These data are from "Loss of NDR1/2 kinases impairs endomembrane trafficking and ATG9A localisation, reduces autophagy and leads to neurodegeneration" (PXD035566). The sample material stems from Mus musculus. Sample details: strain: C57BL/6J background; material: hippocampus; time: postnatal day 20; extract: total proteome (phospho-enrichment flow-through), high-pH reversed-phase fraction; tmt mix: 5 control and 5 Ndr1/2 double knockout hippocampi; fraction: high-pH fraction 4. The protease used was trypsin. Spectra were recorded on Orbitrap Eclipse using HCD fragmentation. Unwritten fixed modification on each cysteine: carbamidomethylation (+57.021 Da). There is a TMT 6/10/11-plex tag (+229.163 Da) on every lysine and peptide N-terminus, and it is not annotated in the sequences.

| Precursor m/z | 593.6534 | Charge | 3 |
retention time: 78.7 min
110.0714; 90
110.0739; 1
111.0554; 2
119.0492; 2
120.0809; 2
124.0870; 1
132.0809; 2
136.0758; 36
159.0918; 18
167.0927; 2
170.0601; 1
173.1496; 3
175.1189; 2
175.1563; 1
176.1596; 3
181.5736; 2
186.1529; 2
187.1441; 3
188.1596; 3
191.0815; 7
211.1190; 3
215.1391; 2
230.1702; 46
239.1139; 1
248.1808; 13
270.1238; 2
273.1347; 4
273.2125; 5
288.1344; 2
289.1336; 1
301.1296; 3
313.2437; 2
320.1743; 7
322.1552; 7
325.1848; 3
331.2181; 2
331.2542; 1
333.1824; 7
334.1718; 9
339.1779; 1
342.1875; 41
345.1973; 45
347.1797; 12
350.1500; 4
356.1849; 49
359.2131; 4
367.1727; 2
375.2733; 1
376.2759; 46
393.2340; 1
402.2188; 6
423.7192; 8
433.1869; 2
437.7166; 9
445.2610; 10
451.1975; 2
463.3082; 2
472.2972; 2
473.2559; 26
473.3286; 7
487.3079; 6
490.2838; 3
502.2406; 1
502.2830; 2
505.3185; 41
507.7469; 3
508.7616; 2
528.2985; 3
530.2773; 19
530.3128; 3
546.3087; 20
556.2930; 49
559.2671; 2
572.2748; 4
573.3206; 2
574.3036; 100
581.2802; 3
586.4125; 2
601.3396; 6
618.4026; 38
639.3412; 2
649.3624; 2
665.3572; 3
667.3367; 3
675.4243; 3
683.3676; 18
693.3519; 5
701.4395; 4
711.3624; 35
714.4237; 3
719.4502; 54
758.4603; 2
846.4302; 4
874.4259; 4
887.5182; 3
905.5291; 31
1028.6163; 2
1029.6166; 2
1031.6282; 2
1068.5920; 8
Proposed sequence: N(+0.98)GATHYWTLEK
P(correct): 0.99
Modified residues: deamidation on N1 | Explained intensity: 79% | Bonds covered: 10 of 10 | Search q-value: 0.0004 | From protein: Kinesin-like protein KIF1A (Kif1a, P33173) | Organism: Mus musculus | Order not fixed by the main ion series: none
Identified fragments: 110.07: imm(H) | 136.08: imm(Y) | 159.09: imm(W) | 187.14: internal-TL-28 | 211.12: internal-TH-28 | 215.14: internal-TL | 230.17: intact tag | 239.11: internal-TH | 270.12: internal-WT-18 | 273.13: internal-HY-28 | 288.13: internal-WT | 301.13: internal-HY | 322.16: internal-YW-28 | 345.20: b1 | 347.18: b5-18^2+ | 350.15: internal-YW | 356.18: b5^2+ | 367.17: internal-GATH | 376.28: y1 | 402.22: b2 | 433.19: internal-YWT-18 | 437.72: b6^2+ | 445.26: a3 | 451.20: internal-YWT | 473.26: b3 | 487.31: y2-18 | 505.32: y2 | 546.31: a4 | 556.29: b4-18 | 572.27: b8-18^2+ | 574.30: b4 | 581.28: b8^2+ | 618.40: y3 | 683.37: a5 | 693.35: b5-18 | 701.44: y4-18 | 711.36: b5 | 719.45: y4 | 846.43: a6 | 874.43: b6 | 887.52: y5-18 | 905.53: y5 | 1068.59: y6